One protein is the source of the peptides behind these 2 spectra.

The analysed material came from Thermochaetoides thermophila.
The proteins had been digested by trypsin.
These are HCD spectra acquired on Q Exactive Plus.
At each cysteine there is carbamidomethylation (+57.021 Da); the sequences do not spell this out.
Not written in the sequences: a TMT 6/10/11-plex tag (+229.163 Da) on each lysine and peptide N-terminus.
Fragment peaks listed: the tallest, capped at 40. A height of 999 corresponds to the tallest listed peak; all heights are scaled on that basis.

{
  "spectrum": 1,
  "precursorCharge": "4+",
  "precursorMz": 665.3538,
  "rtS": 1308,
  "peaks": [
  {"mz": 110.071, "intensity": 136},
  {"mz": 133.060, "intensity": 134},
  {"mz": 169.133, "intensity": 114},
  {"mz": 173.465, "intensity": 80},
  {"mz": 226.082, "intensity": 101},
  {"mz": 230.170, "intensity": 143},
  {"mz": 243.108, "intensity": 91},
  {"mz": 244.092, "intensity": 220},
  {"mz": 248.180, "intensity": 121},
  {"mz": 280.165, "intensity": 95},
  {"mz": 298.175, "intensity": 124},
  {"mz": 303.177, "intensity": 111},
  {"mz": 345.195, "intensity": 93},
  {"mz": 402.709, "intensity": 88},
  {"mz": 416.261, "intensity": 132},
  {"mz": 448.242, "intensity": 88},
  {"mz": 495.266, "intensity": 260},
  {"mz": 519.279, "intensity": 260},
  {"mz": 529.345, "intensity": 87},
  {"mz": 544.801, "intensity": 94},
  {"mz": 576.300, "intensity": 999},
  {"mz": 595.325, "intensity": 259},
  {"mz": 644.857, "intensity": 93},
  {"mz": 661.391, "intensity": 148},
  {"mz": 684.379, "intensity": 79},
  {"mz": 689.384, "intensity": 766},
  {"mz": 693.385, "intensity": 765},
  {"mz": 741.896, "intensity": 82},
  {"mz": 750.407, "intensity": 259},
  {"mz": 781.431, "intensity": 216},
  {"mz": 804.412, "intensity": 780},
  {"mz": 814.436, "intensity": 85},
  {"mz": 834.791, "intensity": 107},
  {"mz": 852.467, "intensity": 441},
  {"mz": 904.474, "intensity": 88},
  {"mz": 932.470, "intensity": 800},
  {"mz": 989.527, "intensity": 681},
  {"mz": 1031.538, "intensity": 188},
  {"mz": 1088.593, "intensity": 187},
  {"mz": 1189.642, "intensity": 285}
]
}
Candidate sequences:
1. MSAGLDQVQNPVTVHADHLIAGR	0.99
Fragment ions:
mz,ion
576.300,b4
932.470,b7
804.412,b6
689.384,b5
693.385,y13²⁺
989.527,y9
852.467,y8
1189.642,y11
495.266,y9²⁺
519.279,b3
595.325,y11²⁺
750.407,y14²⁺
244.092,internal DQ
781.431,y7
1031.538,b8
1088.593,y10
661.391,a5
230.170,tag ion
110.071,imm. H
416.261,y4
298.175,internal PVT
303.177,y3
280.165,internal PVT-H2O
544.801,y10²⁺
644.857,y12²⁺
243.108,internal QN
448.242,b2
904.474,a7
529.345,y5
814.436,y15²⁺
741.896,y14-NH3²⁺
684.379,y13-H2O²⁺

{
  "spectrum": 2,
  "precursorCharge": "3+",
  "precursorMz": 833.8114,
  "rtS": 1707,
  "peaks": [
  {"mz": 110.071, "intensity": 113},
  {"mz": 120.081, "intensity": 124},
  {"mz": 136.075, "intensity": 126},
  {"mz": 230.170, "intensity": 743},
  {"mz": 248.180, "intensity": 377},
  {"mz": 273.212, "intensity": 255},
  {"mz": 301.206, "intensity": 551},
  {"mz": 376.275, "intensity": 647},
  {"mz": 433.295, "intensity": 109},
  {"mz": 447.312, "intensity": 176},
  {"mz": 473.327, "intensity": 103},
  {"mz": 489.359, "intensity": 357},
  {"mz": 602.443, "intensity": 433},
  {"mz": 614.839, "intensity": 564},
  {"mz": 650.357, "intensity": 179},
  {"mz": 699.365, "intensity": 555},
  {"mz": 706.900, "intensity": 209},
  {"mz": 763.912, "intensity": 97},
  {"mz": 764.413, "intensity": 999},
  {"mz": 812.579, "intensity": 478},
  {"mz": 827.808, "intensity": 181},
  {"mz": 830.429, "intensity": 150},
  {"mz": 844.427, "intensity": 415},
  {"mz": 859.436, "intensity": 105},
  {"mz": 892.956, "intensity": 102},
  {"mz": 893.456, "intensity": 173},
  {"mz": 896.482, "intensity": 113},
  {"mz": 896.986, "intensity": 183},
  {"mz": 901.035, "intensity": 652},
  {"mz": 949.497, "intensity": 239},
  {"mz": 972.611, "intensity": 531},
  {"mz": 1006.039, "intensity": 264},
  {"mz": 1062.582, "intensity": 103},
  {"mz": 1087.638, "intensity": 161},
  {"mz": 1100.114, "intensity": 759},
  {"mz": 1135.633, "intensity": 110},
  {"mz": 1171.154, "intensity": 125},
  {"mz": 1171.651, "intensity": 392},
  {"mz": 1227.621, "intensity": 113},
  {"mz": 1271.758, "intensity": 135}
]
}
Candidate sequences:
1. APWDGKDAIDCPILIK	0.99
Fragment ions:
mz,ion
764.413,b10²⁺
1100.114,y15²⁺
230.170,tag ion
901.035,y12²⁺
376.275,y1
614.839,b7²⁺
699.365,b4
301.206,b1
972.611,y6
812.579,y5
602.443,y3
844.427,b11²⁺
489.359,y2
1006.039,b14²⁺
273.212,a1
949.497,b13²⁺
706.900,b9²⁺
827.808,prec-H2O³⁺
650.357,b8²⁺
893.456,b12²⁺ isotope
1087.638,y7
1271.758,y9
1062.582,b15²⁺
892.956,b12²⁺

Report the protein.
Aconitate hydratase, mitochondrial (CTHT_0048840, G0SB45, Chaetomium thermophilum).

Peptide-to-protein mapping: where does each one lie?
MSAGLDQVQNPVTVHADHLIAGR (117-139), APWDGKDAIDCPILIK (556-571).

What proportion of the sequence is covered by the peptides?
Out of 764 residues, 39; that is 5%.